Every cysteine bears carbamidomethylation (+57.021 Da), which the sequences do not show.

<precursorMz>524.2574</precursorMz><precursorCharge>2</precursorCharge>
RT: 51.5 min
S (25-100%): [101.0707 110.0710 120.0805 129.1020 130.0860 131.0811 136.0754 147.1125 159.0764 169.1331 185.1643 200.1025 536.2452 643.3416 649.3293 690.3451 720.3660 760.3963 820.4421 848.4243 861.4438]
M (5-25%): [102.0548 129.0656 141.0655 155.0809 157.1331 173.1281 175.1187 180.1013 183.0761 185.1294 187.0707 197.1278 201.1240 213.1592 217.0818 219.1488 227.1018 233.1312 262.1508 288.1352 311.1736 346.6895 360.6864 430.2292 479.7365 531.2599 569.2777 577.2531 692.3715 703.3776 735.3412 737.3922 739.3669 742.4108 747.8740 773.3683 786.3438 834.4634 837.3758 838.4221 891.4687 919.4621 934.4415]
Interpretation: ADTGWQLEK, probability 0.90
Formula: C46H70N12O16
Mass error: -2.9 ppm
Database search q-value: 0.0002
From protein: MACPF domain-containing protein (DWX27_14115, A0AAQ0LNF1)
Position in protein: 413-421
Taxon: Bacteroides intestinalis
Order taken from the database: A1-D2, W5-E8
Peak identities:
y1 147.1125
y5 703.3776
y6 760.3963
y7 861.4438
b2 187.0707
y1-18 129.1020
y1-17 130.0860
y8-18(2+) 479.7365
a2 159.0764
immonium Q 101.0707
immonium E 102.0548

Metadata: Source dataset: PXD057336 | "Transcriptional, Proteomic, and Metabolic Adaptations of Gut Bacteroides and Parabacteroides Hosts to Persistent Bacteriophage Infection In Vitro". Enzymatic digestion was performed using trypsin. Instrument: Orbitrap Exploris 480, HCD.